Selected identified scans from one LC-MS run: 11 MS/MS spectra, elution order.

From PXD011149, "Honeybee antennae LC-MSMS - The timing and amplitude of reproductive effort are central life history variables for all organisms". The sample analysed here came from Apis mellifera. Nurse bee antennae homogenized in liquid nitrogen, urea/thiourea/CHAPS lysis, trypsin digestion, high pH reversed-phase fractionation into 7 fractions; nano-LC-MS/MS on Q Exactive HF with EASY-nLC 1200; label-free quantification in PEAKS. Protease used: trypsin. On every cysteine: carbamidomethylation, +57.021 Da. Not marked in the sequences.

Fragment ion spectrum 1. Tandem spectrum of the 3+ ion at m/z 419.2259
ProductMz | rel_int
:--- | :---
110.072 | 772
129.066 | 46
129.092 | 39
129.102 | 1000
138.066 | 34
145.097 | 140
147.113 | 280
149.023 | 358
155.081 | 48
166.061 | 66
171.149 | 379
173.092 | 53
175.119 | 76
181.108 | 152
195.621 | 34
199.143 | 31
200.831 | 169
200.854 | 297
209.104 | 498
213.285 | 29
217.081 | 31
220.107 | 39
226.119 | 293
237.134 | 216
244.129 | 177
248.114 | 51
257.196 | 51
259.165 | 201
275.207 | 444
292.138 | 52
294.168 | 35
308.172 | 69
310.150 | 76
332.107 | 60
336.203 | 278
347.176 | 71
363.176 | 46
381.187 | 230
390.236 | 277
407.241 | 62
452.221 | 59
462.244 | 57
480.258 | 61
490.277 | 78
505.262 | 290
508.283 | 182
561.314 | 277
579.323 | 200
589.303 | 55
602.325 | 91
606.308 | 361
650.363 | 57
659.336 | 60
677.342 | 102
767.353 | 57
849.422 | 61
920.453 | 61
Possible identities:
#1 VVHATAATDDKK: 99%
Peaks accounted for: [(147.113, "y1+"), (275.207, "y2+"), (390.236, "y3+"), (195.621, "y3++"), (505.262, "y4+"), (606.308, "y5+"), (677.342, "y6+"), (849.422, "y8+"), (920.453, "y9+"), (199.143, "b2+"), (336.203, "b3+"), (407.241, "b4+"), (508.283, "b5+"), (579.323, "b6+"), (650.363, "b7+"), (129.102, "y1-H2O+"), (257.196, "y2-H2O+"), (244.129, "y4-H2O++"), (659.336, "y6-H2O+"), (452.221, "y9-NH3++"), (490.277, "b5-H2O+"), (561.314, "b6-H2O+"), (171.149, "a2+"), (145.097, "int AT-CO"), (155.081, "int AT-H2O"), (173.092, "int AT"), (181.108, "int HA-CO"), (209.104, "int HA"), (217.081, "int TD"), (237.134, "int VH"), (292.138, "int HAT-H2O"), (308.172, "int VHA"), (310.150, "int HAT"), (332.107, "int TDD"), (381.187, "int HATA"), (110.072, "imm H")]

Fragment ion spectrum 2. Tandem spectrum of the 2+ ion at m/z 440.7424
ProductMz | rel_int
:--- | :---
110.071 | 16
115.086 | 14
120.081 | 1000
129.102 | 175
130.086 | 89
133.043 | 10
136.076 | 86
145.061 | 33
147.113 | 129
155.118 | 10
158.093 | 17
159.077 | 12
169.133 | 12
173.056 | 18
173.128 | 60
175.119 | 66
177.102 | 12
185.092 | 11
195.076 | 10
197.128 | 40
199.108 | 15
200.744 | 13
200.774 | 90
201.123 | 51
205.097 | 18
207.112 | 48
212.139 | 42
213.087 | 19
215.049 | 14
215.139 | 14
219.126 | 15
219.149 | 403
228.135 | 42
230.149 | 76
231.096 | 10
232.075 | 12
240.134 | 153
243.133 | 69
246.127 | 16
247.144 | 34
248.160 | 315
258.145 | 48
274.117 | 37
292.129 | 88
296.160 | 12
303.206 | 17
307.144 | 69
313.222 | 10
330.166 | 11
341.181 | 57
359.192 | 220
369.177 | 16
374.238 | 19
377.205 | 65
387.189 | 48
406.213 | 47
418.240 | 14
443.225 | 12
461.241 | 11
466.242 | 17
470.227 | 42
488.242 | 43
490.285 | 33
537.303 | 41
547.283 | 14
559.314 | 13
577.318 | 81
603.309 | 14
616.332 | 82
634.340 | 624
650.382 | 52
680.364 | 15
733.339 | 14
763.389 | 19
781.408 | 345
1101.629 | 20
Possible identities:
#1 VFGSLETK: 99%
Peaks accounted for: [(147.113, "y1+"), (248.160, "y2+"), (377.205, "y3+"), (490.285, "y4+"), (577.318, "y5+"), (634.340, "y6+"), (781.408, "y7+"), (247.144, "b2+"), (129.102, "y1-H2O+"), (130.086, "y1-NH3+"), (230.149, "y2-H2O+"), (359.192, "y3-H2O+"), (559.314, "y5-H2O+"), (616.332, "y6-H2O+"), (219.149, "a2+"), (145.061, "int GS"), (173.128, "int SL-CO"), (177.102, "int FG-CO"), (201.123, "int SL"), (205.097, "int FG"), (213.087, "int ET-H2O"), (215.139, "int LE-CO"), (231.096, "int ET"), (240.134, "int GSL-H2O"), (243.133, "int LE"), (258.145, "int GSL"), (274.117, "int FGS-H2O"), (292.129, "int FGS"), (330.166, "int SLE"), (387.189, "int GSLE"), (120.081, "imm F")]

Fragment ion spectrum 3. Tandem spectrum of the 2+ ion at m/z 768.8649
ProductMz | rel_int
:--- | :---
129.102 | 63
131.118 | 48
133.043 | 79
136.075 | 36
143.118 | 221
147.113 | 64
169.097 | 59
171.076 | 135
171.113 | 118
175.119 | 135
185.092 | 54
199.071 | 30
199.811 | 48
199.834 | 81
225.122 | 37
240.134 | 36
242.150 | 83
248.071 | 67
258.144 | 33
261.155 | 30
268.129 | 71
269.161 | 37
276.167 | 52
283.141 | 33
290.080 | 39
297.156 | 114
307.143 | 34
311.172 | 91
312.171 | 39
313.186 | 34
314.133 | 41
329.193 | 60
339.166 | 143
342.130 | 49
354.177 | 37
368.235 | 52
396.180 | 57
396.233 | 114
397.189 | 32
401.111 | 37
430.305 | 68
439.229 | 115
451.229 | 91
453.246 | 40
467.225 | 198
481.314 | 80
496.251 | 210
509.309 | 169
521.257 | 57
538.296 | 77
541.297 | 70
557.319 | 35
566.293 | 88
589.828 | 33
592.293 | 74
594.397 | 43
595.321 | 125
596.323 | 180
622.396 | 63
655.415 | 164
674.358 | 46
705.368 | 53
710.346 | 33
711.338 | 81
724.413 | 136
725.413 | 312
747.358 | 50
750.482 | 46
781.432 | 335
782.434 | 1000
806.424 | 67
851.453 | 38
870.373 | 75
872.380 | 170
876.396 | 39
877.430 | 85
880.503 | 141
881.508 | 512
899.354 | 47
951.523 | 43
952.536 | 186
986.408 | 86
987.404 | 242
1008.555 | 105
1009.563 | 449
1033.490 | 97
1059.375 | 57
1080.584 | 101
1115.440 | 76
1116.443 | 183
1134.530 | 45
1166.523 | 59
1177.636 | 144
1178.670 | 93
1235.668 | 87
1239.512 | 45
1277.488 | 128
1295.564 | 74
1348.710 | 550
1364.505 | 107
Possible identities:
#1 IQECEATLASATDK: 90%
Peaks accounted for: [(147.113, "y1+"), (521.257, "y5+"), (592.293, "y6+"), (705.368, "y7+"), (806.424, "y8+"), (439.229, "y9++"), (1166.523, "y11+"), (1295.564, "y12+"), (242.150, "b2+"), (129.102, "y1-H2O+"), (225.122, "b2-NH3+"), (133.043, "imm C(cam)")]

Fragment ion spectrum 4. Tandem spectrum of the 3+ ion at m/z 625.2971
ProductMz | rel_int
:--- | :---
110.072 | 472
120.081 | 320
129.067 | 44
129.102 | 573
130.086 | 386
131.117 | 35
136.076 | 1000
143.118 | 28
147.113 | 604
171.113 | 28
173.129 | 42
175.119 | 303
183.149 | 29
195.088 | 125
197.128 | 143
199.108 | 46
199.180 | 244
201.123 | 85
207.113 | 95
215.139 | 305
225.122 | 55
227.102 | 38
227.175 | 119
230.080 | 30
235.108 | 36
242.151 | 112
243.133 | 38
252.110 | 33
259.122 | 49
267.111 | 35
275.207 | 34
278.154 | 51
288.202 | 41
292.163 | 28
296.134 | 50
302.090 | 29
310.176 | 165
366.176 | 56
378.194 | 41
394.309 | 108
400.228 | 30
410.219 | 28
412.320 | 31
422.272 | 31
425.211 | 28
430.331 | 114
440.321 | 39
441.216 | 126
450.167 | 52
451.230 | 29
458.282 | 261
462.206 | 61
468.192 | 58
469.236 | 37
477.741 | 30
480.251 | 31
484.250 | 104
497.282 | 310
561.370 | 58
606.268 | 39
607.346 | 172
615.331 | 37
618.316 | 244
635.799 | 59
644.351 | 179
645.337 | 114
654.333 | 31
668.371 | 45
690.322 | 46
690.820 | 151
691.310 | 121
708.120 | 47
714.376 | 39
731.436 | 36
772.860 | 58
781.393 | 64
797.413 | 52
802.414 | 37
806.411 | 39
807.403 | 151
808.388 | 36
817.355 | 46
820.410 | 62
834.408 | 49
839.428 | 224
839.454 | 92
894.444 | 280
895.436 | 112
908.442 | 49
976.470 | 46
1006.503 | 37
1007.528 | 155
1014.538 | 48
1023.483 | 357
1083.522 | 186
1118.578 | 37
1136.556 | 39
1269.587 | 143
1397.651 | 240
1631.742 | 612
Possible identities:
#1 ELSFQADEDRKNHER: 99%
Peaks accounted for: [(175.119, "y1+"), (441.216, "y3+"), (839.454, "y6+"), (477.741, "y7++"), (1083.522, "y8+"), (1269.587, "y10+"), (1397.651, "y11+"), (772.860, "y12++"), (1631.742, "y13+"), (243.133, "b2+"), (469.236, "y7-NH3++"), (690.322, "y11-H2O++"), (225.122, "b2-H2O+"), (215.139, "a2+"), (400.228, "int DRK"), (110.072, "imm H"), (120.081, "imm F")]

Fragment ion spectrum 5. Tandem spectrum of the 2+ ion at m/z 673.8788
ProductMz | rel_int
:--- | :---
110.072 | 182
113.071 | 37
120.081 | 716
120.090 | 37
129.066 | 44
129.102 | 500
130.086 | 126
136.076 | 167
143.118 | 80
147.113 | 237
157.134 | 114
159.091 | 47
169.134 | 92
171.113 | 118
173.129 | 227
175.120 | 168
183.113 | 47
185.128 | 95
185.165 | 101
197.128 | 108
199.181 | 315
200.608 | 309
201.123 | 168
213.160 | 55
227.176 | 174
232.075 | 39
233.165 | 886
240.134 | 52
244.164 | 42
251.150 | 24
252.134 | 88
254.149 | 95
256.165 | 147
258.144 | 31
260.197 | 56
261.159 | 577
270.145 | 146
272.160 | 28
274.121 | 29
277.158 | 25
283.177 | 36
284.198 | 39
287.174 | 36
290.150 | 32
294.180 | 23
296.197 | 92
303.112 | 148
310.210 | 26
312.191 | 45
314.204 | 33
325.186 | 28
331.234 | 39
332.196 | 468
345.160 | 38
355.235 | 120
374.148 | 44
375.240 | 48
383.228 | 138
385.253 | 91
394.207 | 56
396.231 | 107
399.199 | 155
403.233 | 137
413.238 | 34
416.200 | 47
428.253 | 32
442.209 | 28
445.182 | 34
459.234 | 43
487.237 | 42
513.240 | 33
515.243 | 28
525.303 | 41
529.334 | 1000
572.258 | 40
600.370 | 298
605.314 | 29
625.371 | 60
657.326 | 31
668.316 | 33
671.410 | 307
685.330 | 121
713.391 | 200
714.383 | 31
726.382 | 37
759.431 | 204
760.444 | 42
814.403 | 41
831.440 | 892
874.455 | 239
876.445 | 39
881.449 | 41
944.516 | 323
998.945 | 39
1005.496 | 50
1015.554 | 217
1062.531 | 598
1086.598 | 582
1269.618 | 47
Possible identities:
#1 FIAAICAAPTALK: 99%
Peaks accounted for: [(147.113, "y1+"), (260.197, "y2+"), (331.234, "y3+"), (529.334, "y5+"), (600.370, "y6+"), (671.410, "y7+"), (831.440, "y8+"), (944.516, "y9+"), (1015.554, "y10+"), (1086.598, "y11+"), (261.159, "b2+"), (332.196, "b3+"), (403.233, "b4+"), (129.102, "y1-H2O+"), (130.086, "y1-NH3+"), (314.204, "y3-NH3+"), (233.165, "a2+"), (375.240, "a4+"), (157.134, "int IA-CO"), (185.128, "int IA"), (232.075, "int CA"), (240.134, "int AAP"), (252.134, "int APT-H2O"), (256.165, "int IAA"), (270.145, "int APT"), (274.121, "int IC"), (303.112, "int CAA"), (345.160, "int AIC"), (383.228, "int PTAL"), (120.081, "imm F")]

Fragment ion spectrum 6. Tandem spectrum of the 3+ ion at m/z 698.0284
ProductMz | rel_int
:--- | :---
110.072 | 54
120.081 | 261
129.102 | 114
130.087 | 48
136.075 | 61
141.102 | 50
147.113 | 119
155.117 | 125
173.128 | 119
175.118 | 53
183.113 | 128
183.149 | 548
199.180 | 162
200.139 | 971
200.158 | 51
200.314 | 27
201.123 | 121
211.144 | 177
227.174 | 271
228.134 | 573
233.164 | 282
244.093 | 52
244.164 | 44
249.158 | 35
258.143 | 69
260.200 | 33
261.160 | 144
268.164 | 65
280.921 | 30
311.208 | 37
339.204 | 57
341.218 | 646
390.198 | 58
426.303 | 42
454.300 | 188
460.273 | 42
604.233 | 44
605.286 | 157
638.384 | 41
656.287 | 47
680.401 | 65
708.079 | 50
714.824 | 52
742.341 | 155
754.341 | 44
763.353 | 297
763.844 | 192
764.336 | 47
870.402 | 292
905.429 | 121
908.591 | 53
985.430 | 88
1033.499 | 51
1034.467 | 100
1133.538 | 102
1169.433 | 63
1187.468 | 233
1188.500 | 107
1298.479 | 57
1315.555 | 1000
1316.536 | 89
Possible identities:
#1 NIILLPIGASDDGAHSQNEK: 99%
Peaks accounted for: [(147.113, "y1+"), (390.198, "y3+"), (605.286, "y5+"), (742.341, "y6+"), (870.402, "y8+"), (985.430, "y9+"), (1315.555, "y13+"), (714.824, "y14++"), (763.353, "y15++"), (228.134, "b2+"), (341.218, "b3+"), (454.300, "b4+"), (129.102, "y1-H2O+"), (130.087, "y1-NH3+"), (258.143, "y2-H2O+"), (754.341, "y15-H2O++"), (200.139, "a2+"), (183.149, "int LP-CO"), (199.180, "int II-CO"), (211.144, "int LP"), (227.174, "int II"), (244.093, "int NE"), (268.164, "int PIG"), (339.204, "int PIGA"), (110.072, "imm H")]

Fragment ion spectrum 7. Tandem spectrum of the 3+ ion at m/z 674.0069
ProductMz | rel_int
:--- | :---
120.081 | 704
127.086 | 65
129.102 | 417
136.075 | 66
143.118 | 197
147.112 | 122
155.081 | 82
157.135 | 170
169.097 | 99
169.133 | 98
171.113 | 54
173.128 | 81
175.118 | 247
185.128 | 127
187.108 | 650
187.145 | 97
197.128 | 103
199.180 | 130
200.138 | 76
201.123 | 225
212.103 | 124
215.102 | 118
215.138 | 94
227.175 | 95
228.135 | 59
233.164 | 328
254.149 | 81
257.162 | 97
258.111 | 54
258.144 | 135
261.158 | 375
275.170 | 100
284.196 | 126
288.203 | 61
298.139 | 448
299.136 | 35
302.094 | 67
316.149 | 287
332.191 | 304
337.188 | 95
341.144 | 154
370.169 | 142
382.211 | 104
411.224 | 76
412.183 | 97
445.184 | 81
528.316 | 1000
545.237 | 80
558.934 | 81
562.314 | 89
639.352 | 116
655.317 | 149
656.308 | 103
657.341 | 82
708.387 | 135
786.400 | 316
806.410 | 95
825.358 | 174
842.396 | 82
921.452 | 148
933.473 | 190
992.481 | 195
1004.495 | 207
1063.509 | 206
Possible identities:
#1 DVTLFAPSNAAFEEPGVQK: 90%
Peaks accounted for: [(147.112, "y1+"), (275.170, "y2+"), (528.316, "y5+"), (786.400, "y7+"), (933.473, "y8+"), (1004.495, "y9+"), (215.102, "b2+"), (316.149, "b3+"), (129.102, "y1-H2O+"), (257.162, "y2-H2O+"), (258.144, "y2-NH3+"), (639.352, "y6-H2O+"), (298.139, "b3-H2O+"), (411.224, "b4-H2O+"), (187.108, "a2+"), (127.086, "int PG-CO"), (155.081, "int PG"), (169.097, "int AP"), (173.128, "int VT-CO"), (187.145, "int TL-CO"), (197.128, "int TL-H2O"), (200.138, "int VQ-CO"), (201.123, "int VT"), (215.138, "int TL"), (228.135, "int VQ"), (233.164, "int LF-CO"), (254.149, "int PGV"), (261.158, "int LF"), (299.136, "int PSN"), (370.169, "int APSN"), (382.211, "int PGVQ"), (120.081, "imm F")]

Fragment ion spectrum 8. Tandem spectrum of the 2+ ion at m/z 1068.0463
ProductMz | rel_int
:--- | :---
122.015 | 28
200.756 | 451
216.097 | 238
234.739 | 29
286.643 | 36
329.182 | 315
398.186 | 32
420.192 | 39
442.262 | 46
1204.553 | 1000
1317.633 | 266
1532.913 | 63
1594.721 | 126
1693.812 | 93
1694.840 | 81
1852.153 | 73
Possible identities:
#1 TNLIVNYLPQSMTQDEIR: 90%
Peaks accounted for: [(1204.553, "y10+"), (1317.633, "y11+"), (1594.721, "y13+"), (1693.812, "y14+"), (216.097, "b2+"), (329.182, "b3+"), (442.262, "b4+")]

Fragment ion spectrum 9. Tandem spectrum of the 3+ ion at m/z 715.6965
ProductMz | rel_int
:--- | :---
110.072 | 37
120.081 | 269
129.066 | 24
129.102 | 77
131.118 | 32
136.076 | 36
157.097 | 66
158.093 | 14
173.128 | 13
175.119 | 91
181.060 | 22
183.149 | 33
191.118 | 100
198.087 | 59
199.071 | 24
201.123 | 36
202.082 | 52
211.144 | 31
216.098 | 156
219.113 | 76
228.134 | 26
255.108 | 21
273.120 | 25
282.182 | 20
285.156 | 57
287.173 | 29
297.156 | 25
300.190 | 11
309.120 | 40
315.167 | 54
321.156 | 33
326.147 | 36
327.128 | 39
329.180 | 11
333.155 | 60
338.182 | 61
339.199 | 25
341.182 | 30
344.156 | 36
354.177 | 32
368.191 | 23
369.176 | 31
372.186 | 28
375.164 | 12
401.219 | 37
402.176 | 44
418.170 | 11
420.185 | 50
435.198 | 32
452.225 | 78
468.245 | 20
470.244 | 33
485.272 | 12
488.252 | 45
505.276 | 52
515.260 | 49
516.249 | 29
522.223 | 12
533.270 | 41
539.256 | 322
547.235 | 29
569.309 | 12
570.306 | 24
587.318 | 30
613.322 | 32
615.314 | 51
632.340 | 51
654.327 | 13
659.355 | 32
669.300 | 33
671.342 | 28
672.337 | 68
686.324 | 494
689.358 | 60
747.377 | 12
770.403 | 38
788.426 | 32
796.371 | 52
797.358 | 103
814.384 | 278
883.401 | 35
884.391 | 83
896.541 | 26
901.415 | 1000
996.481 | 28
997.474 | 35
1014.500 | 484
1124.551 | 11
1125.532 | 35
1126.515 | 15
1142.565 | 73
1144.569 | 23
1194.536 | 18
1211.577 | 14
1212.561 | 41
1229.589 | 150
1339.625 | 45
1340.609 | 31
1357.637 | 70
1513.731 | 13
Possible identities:
#1 FANSLVGVQSQLSQFSNYR: 99%
Peaks accounted for: [(175.119, "y1+"), (338.182, "y2+"), (452.225, "y3+"), (539.256, "y4+"), (686.324, "y5+"), (814.384, "y6+"), (901.415, "y7+"), (1014.500, "y8+"), (1142.565, "y9+"), (1229.589, "y10+"), (1357.637, "y11+"), (1513.731, "y13+"), (219.113, "b2+"), (333.155, "b3+"), (420.185, "b4+"), (533.270, "b5+"), (632.340, "b6+"), (689.358, "b7+"), (788.426, "b8+"), (158.093, "y1-NH3+"), (321.156, "y2-NH3+"), (435.198, "y3-NH3+"), (669.300, "y5-NH3+"), (796.371, "y6-H2O+"), (797.358, "y6-NH3+"), (883.401, "y7-H2O+"), (884.391, "y7-NH3+"), (996.481, "y8-H2O+"), (997.474, "y8-NH3+"), (1124.551, "y9-H2O+"), (1125.532, "y9-NH3+"), (1211.577, "y10-H2O+"), (1212.561, "y10-NH3+"), (1339.625, "y11-H2O+"), (1340.609, "y11-NH3+"), (402.176, "b4-H2O+"), (515.260, "b5-H2O+"), (516.249, "b5-NH3+"), (615.314, "b6-NH3+"), (672.337, "b7-NH3+"), (191.118, "a2+"), (505.276, "a5+"), (129.102, "int VG-CO"), (157.097, "int VG"), (173.128, "int SL-CO"), (198.087, "int QS-H2O"), (201.123, "int SL"), (202.082, "int NS"), (216.098, "int QS"), (228.134, "int VQ"), (255.108, "int ANS-H2O"), (273.120, "int ANS"), (282.182, "int SLV-H2O"), (285.156, "int GVQ"), (297.156, "int NSL-H2O"), (300.190, "int SLV"), (315.167, "int NSL"), (326.147, "int QSQ-H2O"), (329.180, "int SQL"), (344.156, "int QSQ"), (372.186, "int GVQS"), (120.081, "imm F"), (136.076, "imm Y")]

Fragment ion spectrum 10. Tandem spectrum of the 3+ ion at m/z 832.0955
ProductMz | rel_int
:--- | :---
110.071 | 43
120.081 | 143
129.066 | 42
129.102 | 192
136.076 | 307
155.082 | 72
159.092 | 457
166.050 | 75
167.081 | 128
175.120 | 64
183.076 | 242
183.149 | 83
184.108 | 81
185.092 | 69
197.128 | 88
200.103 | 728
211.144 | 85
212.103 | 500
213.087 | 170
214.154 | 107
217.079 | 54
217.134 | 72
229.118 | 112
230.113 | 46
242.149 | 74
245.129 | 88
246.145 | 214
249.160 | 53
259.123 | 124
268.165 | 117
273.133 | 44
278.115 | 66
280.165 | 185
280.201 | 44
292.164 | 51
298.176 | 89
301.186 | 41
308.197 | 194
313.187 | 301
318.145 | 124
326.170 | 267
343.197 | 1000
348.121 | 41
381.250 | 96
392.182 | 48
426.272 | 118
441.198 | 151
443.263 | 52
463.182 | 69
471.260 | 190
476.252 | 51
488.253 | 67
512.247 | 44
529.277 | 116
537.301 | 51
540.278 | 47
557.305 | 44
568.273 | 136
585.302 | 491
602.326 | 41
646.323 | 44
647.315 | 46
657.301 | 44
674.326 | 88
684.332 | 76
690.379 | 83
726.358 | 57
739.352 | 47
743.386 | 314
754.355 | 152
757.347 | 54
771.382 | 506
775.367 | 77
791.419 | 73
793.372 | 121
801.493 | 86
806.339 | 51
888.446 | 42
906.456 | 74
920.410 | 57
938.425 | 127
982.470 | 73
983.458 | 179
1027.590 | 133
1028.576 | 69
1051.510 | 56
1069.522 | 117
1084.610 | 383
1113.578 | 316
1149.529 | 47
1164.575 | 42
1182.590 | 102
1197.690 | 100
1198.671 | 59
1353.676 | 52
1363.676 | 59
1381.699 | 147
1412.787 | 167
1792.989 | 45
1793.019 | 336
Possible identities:
#1 AQLYDTTYKPSIPPIYNWPNL: 90%
Peaks accounted for: [(246.145, "y2+"), (343.197, "y3+"), (529.277, "y4+"), (1113.578, "y9+"), (200.103, "b2+"), (313.187, "b3+"), (476.252, "b4+"), (793.372, "b7+"), (1381.699, "b12+"), (229.118, "y2-NH3+"), (326.170, "y3-NH3+"), (512.247, "y4-NH3+"), (183.076, "b2-NH3+"), (775.367, "b7-H2O+"), (938.425, "b8-H2O+"), (280.165, "int PSI-H2O"), (298.176, "int PSI"), (308.197, "int IPP"), (392.182, "int LYD"), (426.272, "int KPSI"), (471.260, "int PPIY"), (488.253, "int PIYN"), (585.302, "int PPIYN"), (674.326, "int PIYNW"), (771.382, "int PPIYNW"), (136.076, "imm Y"), (159.092, "imm W")]
Probably co-isolated: QITDMLPGIISQLGPEGVTQLKR [z=3] - y1+ 175.120, b2+ 242.149, y7+ 801.493, y9+ 1027.590, y10+ 1084.610, y11+ 1197.690, y13+ 1412.787, y17+ 1793.019

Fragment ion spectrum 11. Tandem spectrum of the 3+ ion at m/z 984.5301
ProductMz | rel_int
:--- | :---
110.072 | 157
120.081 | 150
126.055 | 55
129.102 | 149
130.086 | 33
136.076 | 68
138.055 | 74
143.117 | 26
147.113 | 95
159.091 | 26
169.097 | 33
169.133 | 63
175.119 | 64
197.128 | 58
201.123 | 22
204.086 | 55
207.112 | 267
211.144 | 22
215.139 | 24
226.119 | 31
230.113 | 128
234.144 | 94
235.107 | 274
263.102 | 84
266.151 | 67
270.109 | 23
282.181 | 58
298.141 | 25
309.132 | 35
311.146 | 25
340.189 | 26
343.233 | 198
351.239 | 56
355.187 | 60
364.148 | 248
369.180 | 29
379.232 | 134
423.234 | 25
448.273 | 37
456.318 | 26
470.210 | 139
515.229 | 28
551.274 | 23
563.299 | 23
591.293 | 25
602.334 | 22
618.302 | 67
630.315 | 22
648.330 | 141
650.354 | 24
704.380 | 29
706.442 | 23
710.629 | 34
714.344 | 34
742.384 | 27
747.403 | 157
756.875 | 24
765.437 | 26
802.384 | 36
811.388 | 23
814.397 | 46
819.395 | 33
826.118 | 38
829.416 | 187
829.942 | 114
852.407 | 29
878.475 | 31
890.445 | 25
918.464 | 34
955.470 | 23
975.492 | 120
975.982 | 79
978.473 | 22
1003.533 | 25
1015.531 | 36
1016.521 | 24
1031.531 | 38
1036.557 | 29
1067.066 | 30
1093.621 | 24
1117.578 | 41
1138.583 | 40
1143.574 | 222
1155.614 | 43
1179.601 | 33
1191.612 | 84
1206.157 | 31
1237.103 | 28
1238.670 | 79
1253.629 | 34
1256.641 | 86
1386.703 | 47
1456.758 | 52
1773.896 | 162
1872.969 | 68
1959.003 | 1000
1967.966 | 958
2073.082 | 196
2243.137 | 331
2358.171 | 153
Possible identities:
#1 SFELPPALPGDVPFTVKPGM(+15.99)NVWIPVK: 85%
#2 something else: 15%
Peaks accounted for: [(147.113, "y1+"), (343.233, "y3+"), (456.318, "y4+"), (235.107, "b2+"), (364.148, "b3+"), (742.384, "b7+"), (1155.614, "b22++"), (129.102, "y1-H2O+"), (130.086, "y1-NH3+"), (207.112, "a2+"), (120.081, "imm F"), (159.091, "imm W")]